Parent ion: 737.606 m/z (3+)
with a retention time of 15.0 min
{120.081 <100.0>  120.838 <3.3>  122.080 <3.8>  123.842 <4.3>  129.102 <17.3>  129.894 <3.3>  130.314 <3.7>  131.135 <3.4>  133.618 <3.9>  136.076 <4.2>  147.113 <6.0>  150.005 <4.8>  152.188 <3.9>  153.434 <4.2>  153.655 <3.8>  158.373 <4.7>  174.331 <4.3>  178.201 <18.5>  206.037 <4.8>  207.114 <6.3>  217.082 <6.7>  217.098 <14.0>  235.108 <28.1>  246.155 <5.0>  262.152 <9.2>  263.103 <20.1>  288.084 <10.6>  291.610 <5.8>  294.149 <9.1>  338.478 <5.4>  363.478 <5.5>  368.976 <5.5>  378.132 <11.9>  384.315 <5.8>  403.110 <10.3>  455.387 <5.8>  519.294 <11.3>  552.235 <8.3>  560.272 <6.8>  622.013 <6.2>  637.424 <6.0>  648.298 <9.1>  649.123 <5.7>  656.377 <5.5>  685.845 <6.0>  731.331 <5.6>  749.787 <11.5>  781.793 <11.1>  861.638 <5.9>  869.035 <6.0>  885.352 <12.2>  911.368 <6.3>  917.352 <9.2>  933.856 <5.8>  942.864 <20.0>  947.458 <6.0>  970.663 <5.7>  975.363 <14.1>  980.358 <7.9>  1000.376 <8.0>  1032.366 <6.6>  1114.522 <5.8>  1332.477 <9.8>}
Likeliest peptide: FDDGDVTEC(+57.02)KM(+15.99)DDDEEM(+15.99)K, 0.90
Modified residues: carbamidomethylation on C9, oxidation on M11 and oxidation on M17; Chemical formula: C86H131N21O41S3; Theoretical neutral mass: 2209.7973 Da; Share of listed intensity explained: 51%; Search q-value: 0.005; Order not fixed by the main ion series: G4-V6, T7-E8, C9-D14
What each peak is: 120.081: imm(F) | 129.102: y(1)-18 | 147.113: y(1) | 235.108: a(2) | 263.103: b(2) | 288.084: int(DDG) | 294.149: y(2) | 378.132: b(3) | 403.110: int(DDGD) | 552.235: y(4) | 749.787: y(12)-64^2 | 781.793: y(12)^2 | 885.352: y(15)-64^2 | 917.352: y(15)^2 | 980.358: y(8)-64 | 1000.376: y(17)-64^2 | 1032.366: y(17)^2 | 1332.477: y(10)

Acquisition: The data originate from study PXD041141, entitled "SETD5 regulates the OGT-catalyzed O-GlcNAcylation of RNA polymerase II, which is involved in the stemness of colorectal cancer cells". Taxon: Homo sapiens. Recorded for this sample: strain: HEK293T; material: cells, anti-FLAG immunoprecipitate (SETD5 gel band); genotype: Flag-SETD5 and OGT overexpression; treatment: Thiamet-G (OGA inhibitor); extract: anti-FLAG immunoprecipitation, in-gel tryptic digest. The peptides result from digestion with trypsin. MS/MS on Orbitrap Fusion Lumos, fragmentation by HCD.